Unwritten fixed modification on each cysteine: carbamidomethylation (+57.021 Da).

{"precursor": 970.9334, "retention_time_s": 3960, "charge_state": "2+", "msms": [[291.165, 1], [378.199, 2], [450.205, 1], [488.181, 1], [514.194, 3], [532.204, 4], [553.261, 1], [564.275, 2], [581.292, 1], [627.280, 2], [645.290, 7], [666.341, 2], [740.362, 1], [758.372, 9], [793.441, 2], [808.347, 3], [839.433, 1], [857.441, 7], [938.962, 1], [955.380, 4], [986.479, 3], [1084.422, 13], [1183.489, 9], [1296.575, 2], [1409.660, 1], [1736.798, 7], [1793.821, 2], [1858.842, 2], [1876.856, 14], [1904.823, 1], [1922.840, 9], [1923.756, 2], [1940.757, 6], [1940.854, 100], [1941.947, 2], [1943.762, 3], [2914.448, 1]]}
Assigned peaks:
mz,ion
291.165,y3
378.199,y4
514.194,b5-H2O
532.204,b5
564.275,y5
581.292,b6-CH4SO
627.280,b6-H2O
645.290,b6
740.362,b7-H2O
758.372,b7
793.441,b8-CH4SO
808.347,y7
839.433,b8-H2O
857.441,b8
955.380,y8
986.479,b9
1084.422,y9
1183.489,y10
1296.575,y11
1409.660,y12
1736.798,y15
1793.821,y16
1940.854,parent
Top candidate: M(+15.99)GPTELLVEM(+15.99)EDWSGSK
Confidence: near certain, 99%
PTMs: oxidation on M1 and oxidation on M10
Elemental formula: C82H129N19O31S2
Calculated mass: 1939.8543 Da
Mass error: -1.1 ppm
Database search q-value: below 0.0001
Neutral mass: 1939.852 Da
Residues whose order the peaks leave open: P3-E5, E11-D12, G15-K17

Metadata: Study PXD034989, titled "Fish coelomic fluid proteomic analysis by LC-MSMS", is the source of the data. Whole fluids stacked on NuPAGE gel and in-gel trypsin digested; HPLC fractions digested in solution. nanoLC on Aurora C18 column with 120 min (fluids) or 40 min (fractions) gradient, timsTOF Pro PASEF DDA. The sample was digested using trypsin. The data come from timsTOF Pro.